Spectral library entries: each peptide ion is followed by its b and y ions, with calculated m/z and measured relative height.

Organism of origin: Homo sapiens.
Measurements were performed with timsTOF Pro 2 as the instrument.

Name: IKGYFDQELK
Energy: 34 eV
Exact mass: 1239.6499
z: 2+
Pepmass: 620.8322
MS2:
mz=260.197 int=46 = y2+;
mz=462.271 int=18 = b4+;
mz=517.298 int=38 = y4+;
mz=632.325 int=26 = y5+;
mz=724.366 int=47 = b6+;
mz=779.393 int=40 = y6+;
mz=981.468 int=21 = b8+;
mz=999.478 int=100 = y8+;
mz=1127.573 int=9 = y9+

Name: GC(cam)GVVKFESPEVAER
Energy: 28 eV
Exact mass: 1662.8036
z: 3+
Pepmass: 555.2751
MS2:
mz=218.059 int=22 = b2+;
mz=275.081 int=29 = b3+;
mz=304.162 int=59 = y2+;
mz=350.685 int=39 = y6++;
mz=374.149 int=53 = b4+;
mz=375.199 int=43 = y3+;
mz=394.201 int=35 = y7++;
mz=473.218 int=17 = b5+;
mz=474.267 int=40 = y4+;
mz=596.304 int=44 = y10++;
mz=603.310 int=53 = y5+;
mz=645.838 int=41 = y11++;
mz=695.372 int=33 = y12++;
mz=700.362 int=100 = y6+;
mz=723.883 int=44 = y13++;
mz=748.381 int=20 = b7+;
mz=787.394 int=17 = y7+;
mz=877.424 int=8 = b8+;
mz=916.437 int=29 = y8+;
mz=1063.505 int=17 = y9+

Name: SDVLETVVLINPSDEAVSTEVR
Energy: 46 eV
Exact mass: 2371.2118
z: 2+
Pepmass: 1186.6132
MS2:
mz=403.230 int=100 = y3+;
mz=504.278 int=30 = y4+;
mz=544.261 int=13 = b5+;
mz=591.310 int=47 = y5+;
mz=645.309 int=27 = b6+;
mz=690.378 int=31 = y6+;
mz=744.377 int=16 = b7+;
mz=843.446 int=82 = b8+;
mz=956.530 int=81 = b9+;
mz=1069.614 int=70 = b10+;
mz=1183.657 int=29 = b11+;
mz=1189.570 int=30 = y11+;
mz=1303.612 int=29 = y12+;
mz=1416.697 int=53 = y13+;
mz=1529.781 int=13 = y14+;
mz=1628.849 int=57 = y15+

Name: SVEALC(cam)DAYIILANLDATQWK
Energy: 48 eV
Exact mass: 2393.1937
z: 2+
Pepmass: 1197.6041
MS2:
mz=775.329 int=79 = b7+;
mz=975.489 int=100 = y8+;
mz=1009.430 int=19 = b9+;
mz=1122.514 int=21 = b10+;
mz=1159.611 int=63 = y10+;
mz=1272.695 int=19 = y11+

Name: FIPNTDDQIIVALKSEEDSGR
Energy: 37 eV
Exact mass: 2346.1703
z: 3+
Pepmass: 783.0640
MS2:
mz=319.172 int=47 = y3+;
mz=595.804 int=38 = y11++;
mz=779.317 int=23 = y7+;
mz=938.468 int=49 = y17++;
mz=957.496 int=52 = b17++;
mz=995.490 int=23 = y18++;
mz=1044.016 int=55 = y19++;
mz=1044.500 int=39 = b9+;
mz=1058.526 int=100 = b19++;
mz=1100.558 int=10 = y20++;
mz=1303.685 int=47 = y12+;
mz=1544.828 int=39 = y14+

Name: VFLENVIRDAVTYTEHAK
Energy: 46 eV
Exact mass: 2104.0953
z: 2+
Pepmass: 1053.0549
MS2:
mz=247.144 int=54 = b2+;
mz=355.209 int=79 = y3+;
mz=585.299 int=18 = y5+;
mz=1134.543 int=100 = y10+;
mz=1256.700 int=41 = b11+;
mz=1403.728 int=50 = y12+

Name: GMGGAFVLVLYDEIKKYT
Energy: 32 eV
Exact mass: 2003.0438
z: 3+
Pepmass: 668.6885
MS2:
mz=283.129 int=33 = y2+;
mz=374.149 int=59 = b5+;
mz=411.224 int=64 = y3+;
mz=448.740 int=42 = y7++;
mz=521.218 int=32 = b6+;
mz=539.319 int=83 = y4+;
mz=636.348 int=42 = y10++;
mz=692.890 int=44 = y11++;
mz=733.370 int=53 = b8+;
mz=742.424 int=38 = y12++;
mz=781.445 int=32 = y6+;
mz=851.477 int=15 = y14++;
mz=879.987 int=35 = y15++;
mz=896.472 int=50 = y7+;
mz=908.498 int=32 = y16++;
mz=1059.536 int=100 = y8+;
mz=1172.620 int=68 = y9+;
mz=1271.688 int=17 = y10+;
mz=1384.772 int=58 = y11+

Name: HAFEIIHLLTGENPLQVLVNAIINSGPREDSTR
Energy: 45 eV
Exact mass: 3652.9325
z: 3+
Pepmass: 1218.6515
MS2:
mz=363.199 int=37 = y3+;
mz=485.214 int=52 = b4+;
mz=848.441 int=100 = b7+;
mz=961.525 int=78 = b8+;
mz=1240.149 int=85 = y23++;
mz=1290.672 int=26 = y24++;
mz=1472.286 int=93 = y27++

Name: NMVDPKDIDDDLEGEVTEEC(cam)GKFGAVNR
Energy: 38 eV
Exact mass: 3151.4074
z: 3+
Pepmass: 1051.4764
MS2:
mz=345.159 int=47 = b3+;
mz=460.186 int=74 = b4+;
mz=663.357 int=28 = y6+;
mz=1028.472 int=100 = b9+;
mz=1177.034 int=28 = y21++;
mz=1258.526 int=62 = b11+;
mz=1266.590 int=92 = y11+;
mz=1347.122 int=55 = y24++;
mz=1454.169 int=66 = y26++;
mz=1489.655 int=64 = b27++

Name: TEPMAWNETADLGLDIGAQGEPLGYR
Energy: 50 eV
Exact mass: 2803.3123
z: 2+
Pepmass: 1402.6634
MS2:
mz=395.204 int=20 = y3+;
mz=459.191 int=52 = b4+;
mz=530.228 int=100 = b5+;
mz=605.341 int=20 = y5+;
mz=716.307 int=57 = b6+;
mz=734.383 int=38 = y6+;
mz=791.405 int=46 = y7+;
mz=1160.606 int=20 = y11+;
mz=1246.505 int=20 = b11+;
mz=1359.589 int=38 = b12+;
mz=1388.717 int=20 = y13+;
mz=1445.738 int=41 = y14+;
mz=1529.694 int=45 = b14+;
mz=1558.822 int=27 = y15+

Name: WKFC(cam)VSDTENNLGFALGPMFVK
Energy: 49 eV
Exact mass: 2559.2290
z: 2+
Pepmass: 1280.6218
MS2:
mz=621.343 int=17 = y5+;
mz=791.448 int=20 = y7+;
mz=923.408 int=100 = b7+;
mz=1009.554 int=80 = y9+;
mz=1698.758 int=17 = b14+

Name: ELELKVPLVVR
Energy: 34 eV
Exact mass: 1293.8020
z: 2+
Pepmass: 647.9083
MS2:
mz=243.134 int=22 = b2+;
mz=372.177 int=33 = b3+;
mz=485.261 int=4 = b4+;
mz=486.340 int=8 = y4+;
mz=583.393 int=100 = y5+;
mz=613.356 int=13 = b5+;
mz=682.461 int=27 = y6+;
mz=712.424 int=19 = b6+;
mz=810.556 int=19 = y7+;
mz=923.640 int=7 = y8+;
mz=1052.683 int=14 = y9+;
mz=1120.698 int=16 = b10+;
mz=1165.767 int=7 = y10+